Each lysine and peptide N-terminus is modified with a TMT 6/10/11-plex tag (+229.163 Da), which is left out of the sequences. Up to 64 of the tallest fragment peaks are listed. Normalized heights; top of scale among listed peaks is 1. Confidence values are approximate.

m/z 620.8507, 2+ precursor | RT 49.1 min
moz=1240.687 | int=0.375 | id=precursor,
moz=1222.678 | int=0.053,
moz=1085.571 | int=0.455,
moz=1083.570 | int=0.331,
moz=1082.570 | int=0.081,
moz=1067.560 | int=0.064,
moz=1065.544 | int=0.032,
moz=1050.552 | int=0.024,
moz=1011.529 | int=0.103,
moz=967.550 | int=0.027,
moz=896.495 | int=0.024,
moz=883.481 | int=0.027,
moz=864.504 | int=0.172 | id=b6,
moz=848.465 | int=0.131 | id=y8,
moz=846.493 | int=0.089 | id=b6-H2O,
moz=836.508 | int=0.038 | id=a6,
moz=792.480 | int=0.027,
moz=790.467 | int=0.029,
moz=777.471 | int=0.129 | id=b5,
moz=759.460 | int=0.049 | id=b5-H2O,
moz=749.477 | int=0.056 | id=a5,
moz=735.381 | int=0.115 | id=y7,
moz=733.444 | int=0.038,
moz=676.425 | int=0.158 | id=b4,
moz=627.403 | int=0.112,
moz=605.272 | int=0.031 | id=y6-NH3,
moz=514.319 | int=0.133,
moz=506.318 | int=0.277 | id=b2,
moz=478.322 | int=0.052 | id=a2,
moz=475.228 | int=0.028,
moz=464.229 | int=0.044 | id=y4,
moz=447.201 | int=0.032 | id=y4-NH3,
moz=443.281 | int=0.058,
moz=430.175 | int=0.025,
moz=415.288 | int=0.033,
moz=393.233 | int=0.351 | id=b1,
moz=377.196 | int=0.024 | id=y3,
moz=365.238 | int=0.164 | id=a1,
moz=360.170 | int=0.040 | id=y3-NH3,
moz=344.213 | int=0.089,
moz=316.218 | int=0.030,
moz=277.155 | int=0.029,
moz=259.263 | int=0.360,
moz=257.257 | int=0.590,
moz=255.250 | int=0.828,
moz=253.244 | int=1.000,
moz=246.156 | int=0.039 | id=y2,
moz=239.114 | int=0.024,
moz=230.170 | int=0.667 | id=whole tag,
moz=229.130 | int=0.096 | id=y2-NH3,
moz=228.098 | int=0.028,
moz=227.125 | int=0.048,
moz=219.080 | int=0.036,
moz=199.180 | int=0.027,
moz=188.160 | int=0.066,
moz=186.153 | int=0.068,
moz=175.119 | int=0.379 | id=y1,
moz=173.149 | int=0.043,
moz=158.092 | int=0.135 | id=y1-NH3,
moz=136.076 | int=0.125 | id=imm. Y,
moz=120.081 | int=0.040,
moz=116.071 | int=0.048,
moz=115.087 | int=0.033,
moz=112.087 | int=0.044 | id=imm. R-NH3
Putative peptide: YLLGTSMAR - 0.99
PTMs: only the fixed ones; Chemical formula: C52[13C]4H94N13[15N]O15S; Share of listed intensity explained: 43%; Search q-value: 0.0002; Measured neutral mass: 1239.687 Da

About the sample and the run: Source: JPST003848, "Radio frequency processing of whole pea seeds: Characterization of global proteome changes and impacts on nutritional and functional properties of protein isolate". The sample is from Lathyrus oleraceus subsp. oleraceus. Experimental condition: material: seed protein isolate. Digestion: trypsin. For these measurements the instrument was Q Exactive.